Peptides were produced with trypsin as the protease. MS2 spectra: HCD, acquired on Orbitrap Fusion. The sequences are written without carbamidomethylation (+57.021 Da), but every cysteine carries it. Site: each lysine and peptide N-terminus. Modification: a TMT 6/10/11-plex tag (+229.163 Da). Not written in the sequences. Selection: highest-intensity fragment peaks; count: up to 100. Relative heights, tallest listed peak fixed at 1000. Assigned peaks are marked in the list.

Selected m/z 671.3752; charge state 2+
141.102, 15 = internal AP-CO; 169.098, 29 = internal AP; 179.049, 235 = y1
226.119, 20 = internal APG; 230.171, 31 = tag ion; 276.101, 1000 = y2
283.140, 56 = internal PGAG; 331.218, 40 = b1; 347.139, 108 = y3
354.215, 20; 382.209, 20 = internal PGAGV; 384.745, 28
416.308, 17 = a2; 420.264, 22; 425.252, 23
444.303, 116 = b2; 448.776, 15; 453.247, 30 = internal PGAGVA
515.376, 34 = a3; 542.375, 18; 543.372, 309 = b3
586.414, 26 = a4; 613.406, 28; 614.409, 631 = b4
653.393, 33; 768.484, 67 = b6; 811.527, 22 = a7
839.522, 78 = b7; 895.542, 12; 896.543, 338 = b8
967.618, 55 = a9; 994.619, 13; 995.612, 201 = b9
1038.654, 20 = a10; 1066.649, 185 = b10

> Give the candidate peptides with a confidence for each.
TLVAPGAGVAPC - 99%